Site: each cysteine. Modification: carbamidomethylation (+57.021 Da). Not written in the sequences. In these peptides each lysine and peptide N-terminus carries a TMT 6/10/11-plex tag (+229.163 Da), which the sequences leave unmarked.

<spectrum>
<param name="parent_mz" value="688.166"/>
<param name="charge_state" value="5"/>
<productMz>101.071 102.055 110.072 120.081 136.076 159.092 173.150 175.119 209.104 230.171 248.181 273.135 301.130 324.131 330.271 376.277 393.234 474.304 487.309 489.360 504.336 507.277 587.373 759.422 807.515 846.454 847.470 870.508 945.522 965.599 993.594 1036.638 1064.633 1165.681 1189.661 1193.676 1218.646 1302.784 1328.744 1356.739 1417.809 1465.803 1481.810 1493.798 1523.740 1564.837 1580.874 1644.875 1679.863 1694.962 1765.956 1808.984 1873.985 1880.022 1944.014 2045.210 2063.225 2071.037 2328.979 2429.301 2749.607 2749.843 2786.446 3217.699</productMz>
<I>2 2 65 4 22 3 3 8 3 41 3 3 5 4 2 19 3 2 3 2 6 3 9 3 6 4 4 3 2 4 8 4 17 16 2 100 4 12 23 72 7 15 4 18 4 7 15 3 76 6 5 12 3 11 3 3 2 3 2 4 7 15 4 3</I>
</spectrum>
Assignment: GYKWAEYHADIYDKVSGDM(+15.99)QK [almost certain, 99%]
Molecular formula: C145[13C]16H242N32[15N]4O44S
Calculated monoisotopic mass: 3435.7945 Da
Matched intensity: 87%
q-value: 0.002
Species: Homo sapiens
Precursor neutral mass: 3435.794 Da
Order not shown by the fragments: G1-K3, K14-D18
Fragment assignments: imm. Q at 101.071, imm. E at 102.055, imm. H at 110.072, imm. Y at 136.076, imm. W at 159.092, int(HA) at 209.104, tag ion at 230.171, int(YH-CO) at 273.135, int(YH) at 301.130, int(HAD) at 324.131, y1 at 376.277, y2-NH3 at 487.309, y2 at 504.336, y3-CH4SO at 587.373, y5-CH4SO at 759.422, b3 at 807.515, y6-CH4SO at 846.454, y7-CH4SO at 945.522, a4 at 965.599, b4 at 993.594, a5 at 1036.638, b5 at 1064.633, a6 at 1165.681, b6 at 1193.676, y8-CH4SO at 1302.784, a7 at 1328.744, b7 at 1356.739, y9-CH4SO at 1417.809, a8 at 1465.803, y9 at 1481.810, b8 at 1493.798, b9 at 1564.837, y10-CH4SO at 1580.874, y10 at 1644.875, b10 at 1679.863, y12-CH4SO at 1808.984, y13-CH4SO at 1880.022, y13 at 1944.014, b13 at 2071.037, b18 at 2786.446

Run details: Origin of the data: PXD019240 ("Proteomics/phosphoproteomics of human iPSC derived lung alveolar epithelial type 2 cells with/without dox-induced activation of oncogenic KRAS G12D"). Species of origin: Homo sapiens. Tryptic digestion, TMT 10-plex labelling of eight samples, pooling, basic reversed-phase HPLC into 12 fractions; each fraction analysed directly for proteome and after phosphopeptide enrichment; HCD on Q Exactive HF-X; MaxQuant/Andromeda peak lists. Protein digestion was performed with trypsin. MS instrument: Q Exactive HF-X. The software merged each recognised isotope cluster into one peak at charge 1.